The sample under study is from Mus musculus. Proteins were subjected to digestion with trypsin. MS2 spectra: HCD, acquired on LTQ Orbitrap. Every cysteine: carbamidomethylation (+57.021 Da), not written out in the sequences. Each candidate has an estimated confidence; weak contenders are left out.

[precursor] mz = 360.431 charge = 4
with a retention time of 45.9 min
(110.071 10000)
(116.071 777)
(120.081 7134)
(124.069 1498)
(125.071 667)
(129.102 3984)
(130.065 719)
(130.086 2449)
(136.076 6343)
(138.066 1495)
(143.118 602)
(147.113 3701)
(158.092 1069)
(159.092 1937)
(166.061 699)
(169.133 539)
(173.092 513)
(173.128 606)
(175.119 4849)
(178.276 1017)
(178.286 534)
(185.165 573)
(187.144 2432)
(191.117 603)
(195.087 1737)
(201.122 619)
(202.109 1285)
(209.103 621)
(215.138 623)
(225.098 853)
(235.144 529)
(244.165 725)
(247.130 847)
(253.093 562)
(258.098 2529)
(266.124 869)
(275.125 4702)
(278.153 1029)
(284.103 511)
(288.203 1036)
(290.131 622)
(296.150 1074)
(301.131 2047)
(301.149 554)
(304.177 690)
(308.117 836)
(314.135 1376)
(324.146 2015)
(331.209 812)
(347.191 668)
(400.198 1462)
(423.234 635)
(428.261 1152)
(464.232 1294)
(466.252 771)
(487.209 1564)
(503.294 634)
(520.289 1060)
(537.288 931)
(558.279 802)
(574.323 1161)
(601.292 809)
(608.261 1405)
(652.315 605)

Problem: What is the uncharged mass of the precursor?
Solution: It comes to 1437.695 Da, via (m/z − 1.00728) × 4.

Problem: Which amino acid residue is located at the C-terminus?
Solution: Lysine, i.e. K.

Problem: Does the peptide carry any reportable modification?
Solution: Nope.

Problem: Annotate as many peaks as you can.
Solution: 147.113 y1+; 278.153 y2+; 464.232 y3+; 601.292 y4+; 301.149 y4++; 275.125 b2+; 138.066 b2++; 129.102 y1-H2O+; 130.086 y1-NH3+; 558.279 b5-H2O+; 247.130 a2+; 400.198 int VYH; 487.209 int YHW; 110.071 immonium H; 136.076 immonium Y; 159.092 immonium W

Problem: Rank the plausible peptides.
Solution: HHSTIVYHWMK (confidence 99%)